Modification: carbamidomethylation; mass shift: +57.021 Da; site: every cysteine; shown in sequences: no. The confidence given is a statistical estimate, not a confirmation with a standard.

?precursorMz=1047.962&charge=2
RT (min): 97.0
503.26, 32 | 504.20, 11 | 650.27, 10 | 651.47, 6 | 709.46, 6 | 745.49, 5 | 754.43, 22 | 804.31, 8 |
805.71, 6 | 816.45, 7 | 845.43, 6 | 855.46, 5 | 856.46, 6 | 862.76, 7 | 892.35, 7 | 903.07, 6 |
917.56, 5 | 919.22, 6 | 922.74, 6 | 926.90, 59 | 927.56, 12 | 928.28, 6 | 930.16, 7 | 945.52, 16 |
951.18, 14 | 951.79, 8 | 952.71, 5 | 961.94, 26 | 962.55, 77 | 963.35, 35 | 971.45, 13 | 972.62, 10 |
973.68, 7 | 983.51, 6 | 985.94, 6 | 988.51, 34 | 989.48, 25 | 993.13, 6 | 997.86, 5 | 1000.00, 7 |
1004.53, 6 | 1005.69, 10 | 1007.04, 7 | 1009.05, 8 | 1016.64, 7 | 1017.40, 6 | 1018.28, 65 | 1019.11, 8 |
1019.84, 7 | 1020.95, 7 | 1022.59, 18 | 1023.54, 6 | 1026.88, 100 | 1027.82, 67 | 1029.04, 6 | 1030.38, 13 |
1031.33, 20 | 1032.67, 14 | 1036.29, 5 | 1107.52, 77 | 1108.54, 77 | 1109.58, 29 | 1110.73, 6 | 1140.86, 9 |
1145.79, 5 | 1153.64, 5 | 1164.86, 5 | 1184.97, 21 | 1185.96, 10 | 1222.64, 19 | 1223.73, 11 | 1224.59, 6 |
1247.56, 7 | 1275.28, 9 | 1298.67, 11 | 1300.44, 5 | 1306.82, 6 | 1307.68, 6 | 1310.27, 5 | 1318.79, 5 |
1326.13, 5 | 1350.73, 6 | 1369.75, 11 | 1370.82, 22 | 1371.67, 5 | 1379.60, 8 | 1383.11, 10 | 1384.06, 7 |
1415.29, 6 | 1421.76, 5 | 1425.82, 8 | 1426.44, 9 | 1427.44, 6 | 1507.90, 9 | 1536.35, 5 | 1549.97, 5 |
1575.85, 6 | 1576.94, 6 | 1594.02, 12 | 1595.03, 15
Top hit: [+43.0058]-EAPFTHFDPSCLFPACR
Estimated confidence: highly likely, 85%
Modifications: carbamylation on the N-terminus; Molecular formula: C93H131N25O27S2; Monoisotopic mass: 2093.9088 Da; Explained intensity: 23%; Backbone bonds with an ion: 7 of 16; Protein: Carbonic anhydrase 3 (Ca3, P16015); Protein positions: 172-188; Organism: Mus musculus; Neutral mass: 2093.909 Da
Peak annotations:
503.26,y4
504.20,y4+i
650.27,y5
651.47,y5+i
855.46,b7-H2O
926.90,y15^2
961.94,y16^2
988.51,b8
989.48,b8+i
1107.52,y9
1222.64,y10
1223.73,y10+i
1369.75,y11

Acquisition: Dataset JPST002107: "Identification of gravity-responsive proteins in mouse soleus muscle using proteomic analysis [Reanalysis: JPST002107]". Source species: Mus musculus. Proteins were cut into peptides with trypsin. These spectra were measured on LTQ Orbitrap Elite. MS2 resolution: low (0.5 m/z tolerance).